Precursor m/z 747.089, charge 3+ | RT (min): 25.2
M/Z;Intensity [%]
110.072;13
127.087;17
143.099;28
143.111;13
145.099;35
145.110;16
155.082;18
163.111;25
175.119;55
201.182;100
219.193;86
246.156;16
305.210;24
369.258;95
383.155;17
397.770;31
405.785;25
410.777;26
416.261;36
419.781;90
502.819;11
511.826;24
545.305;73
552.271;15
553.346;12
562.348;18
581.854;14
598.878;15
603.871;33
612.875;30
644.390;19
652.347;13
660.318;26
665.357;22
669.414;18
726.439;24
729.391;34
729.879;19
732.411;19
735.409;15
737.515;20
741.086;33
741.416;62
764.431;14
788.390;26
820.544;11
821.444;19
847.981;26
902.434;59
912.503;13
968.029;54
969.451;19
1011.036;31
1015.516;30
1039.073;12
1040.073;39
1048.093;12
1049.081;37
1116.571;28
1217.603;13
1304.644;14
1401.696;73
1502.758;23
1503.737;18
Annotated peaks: 175.119: y1+; 246.156: y2+; 416.261: y4+; 545.305: y5+; 788.390: y7+; 902.434: y8+; 1015.516: y9+; 1116.571: y10+; 1217.603: y11+; 1304.644: y12+; 1401.696: y13+; 1502.758: y14+; 737.515: b1+; 369.258: b1++; 419.781: b2++; 511.826: b4++; 562.348: b5++; 612.875: b6++; 669.414: b7++; 726.439: b8++; 847.981: b10++; 912.503: b11++; 820.544: b2-H2O+; 410.777: b2-H2O++; 502.819: b4-H2O++; 553.346: b5-H2O++; 603.871: b6-H2O++; 741.086: parent-H2O+++; 741.416: parent-NH3+++; 305.210: cleaved tag
Interpretation: (itraq8)-K(itraq8)TPSTTLNQDEAVAR, probability 99%
PTMs: an iTRAQ 8-plex tag on the N-terminus and an iTRAQ 8-plex tag on K1 | Theoretical neutral mass: 2238.2429 Da | Matched intensity: 53% | From protein: Heat shock protein (C7M84_002199, A0A3R7MCL9) | Order not shown by the fragments: Q9-D10, A12-V13

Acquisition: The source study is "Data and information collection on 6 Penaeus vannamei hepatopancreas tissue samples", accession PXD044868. The sample was taken from Penaeus vannamei. Experimental condition: material: hepatopancreas; treatment: white spot syndrome virus infection; time: 12 h post infection. Digestion: trypsin. Run on Q Exactive HF.